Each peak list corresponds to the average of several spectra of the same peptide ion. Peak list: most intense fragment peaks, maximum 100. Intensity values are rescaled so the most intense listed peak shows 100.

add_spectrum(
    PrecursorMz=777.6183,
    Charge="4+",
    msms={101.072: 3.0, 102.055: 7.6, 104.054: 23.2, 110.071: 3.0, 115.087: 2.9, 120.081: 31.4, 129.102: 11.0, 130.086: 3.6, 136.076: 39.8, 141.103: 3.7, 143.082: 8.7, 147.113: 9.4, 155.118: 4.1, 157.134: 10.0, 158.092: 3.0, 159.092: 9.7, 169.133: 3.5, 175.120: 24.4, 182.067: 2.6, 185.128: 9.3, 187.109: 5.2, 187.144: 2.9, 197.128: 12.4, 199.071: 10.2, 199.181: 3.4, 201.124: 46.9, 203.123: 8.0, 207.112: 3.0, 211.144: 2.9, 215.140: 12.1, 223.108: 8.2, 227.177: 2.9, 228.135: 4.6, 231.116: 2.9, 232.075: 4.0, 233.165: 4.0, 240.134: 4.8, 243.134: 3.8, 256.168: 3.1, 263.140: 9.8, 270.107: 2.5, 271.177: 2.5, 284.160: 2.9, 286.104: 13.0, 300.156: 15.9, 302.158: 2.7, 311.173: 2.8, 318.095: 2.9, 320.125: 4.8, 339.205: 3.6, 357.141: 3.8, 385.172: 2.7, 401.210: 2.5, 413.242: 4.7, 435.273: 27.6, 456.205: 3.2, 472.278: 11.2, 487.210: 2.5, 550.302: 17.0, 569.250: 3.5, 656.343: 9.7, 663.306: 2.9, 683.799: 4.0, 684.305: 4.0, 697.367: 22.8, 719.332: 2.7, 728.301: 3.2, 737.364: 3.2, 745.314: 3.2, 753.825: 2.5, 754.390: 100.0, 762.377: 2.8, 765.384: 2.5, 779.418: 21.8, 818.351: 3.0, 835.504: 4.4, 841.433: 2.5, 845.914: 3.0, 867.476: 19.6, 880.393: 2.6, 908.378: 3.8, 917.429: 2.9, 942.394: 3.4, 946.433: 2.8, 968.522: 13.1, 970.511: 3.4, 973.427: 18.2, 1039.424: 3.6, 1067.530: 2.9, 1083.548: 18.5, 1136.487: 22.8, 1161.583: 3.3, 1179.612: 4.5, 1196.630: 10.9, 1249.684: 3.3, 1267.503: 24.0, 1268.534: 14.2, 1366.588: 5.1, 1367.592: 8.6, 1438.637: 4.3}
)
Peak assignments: 175.12 y1 | 435.27 y3 | 550.30 y4 | 697.37 y5 | 754.39 y6 | 867.48 y7 | 968.52 y8 | 1083.55 y9 | 1196.63 y10 | 1067.53 y19^2 | 569.25 b9^2 | 1268.53 b10 | 1367.59 b11 | 684.31 b11^2 | 1438.64 b12 | 158.09 y1-NH3 | 271.18 y2-NH3 | 737.36 y6-NH3 | 1179.61 y10-NH3 | 1249.68 y11-H2O | 201.12 a2 | 157.13 int. AL-CO | 185.13 int. AL | 187.11 int. SV | 187.14 int. TL-CO | 197.13 int. TL-H2O | 203.12 int. MV-CO | 215.14 int. TL | 231.12 int. MV | 300.16 int. ALD | 302.16 int. MVA | 320.13 int. GFD | 401.21 int. ALDT | 102.06 immonium E | 104.05 immonium M | 120.08 immonium F | 136.08 immonium Y
Putative peptide: DIDEN[Deamidated]RTEYMVASESVALDTLGFDFLR
Reliability: 99%
Other contenders: none
Calculated monoisotopic mass: 3106.4441 Da; Bond coverage: 14 of 26; Source protein: Amidophosphoribosyltransferase (purF, P0AG16); Position in protein: 197-223; Stretches of unproven order: D1-E8, S13-A17, F25-L26

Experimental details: The sample was sourced from Escherichia coli. The fragments were produced by HCD.